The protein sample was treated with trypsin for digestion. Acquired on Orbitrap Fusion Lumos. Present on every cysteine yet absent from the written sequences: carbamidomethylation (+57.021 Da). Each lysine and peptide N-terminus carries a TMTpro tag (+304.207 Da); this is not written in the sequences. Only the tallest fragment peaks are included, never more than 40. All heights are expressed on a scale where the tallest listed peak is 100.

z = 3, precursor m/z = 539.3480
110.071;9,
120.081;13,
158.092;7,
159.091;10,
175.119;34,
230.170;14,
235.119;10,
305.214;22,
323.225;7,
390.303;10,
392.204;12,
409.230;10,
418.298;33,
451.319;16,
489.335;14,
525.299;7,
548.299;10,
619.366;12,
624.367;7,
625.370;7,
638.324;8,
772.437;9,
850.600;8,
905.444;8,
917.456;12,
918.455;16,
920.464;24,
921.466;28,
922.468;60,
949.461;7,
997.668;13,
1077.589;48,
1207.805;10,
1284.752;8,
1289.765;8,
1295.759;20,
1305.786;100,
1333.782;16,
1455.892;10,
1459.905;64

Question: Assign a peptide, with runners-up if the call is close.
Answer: IKFPLPHR
Certainty: high, 99%
Alternative assignments: none close

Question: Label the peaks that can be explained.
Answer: 110.071 Imm-H; 120.081 Imm-F; 158.092 y(1)-NH3; 175.119 y(1); 305.214 tag ion; 390.303 a(1); 392.204 y(3)-NH3; 409.230 y(3); 418.298 b(1); 619.366 y(5); 850.600 b(2); 997.668 b(3); 1207.805 b(5)

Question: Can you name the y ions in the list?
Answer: y1, y3 and y5.

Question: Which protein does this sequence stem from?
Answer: Large ribosomal subunit protein eL20 (Rpl18a, P62717), residues 150 to 157.

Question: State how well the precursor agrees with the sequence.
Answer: A theoretical m/z of 539.3479 puts the error at +0.2 ppm.